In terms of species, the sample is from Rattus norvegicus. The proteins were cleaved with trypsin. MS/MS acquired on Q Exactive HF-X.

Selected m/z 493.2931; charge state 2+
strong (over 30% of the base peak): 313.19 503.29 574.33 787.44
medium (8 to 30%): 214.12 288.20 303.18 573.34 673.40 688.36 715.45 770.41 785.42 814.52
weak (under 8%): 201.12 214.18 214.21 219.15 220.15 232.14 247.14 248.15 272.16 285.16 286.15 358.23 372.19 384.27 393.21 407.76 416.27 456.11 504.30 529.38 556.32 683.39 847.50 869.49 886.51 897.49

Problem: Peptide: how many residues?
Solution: 10 residues.

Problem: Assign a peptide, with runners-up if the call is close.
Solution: VVNVASIAGR (0.99)

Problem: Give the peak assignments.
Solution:
ion	m/z
y6	574.33
y8	787.44
b3	313.19
y5	503.29
y7	673.40
internal VN	214.12
y3	303.18
y8-NH3	770.41
y9	886.51
y3-NH3	286.15
y2	232.14
y6-H2O	556.32
internal ASI	272.16
y9-NH3	869.49
internal NVAS	372.19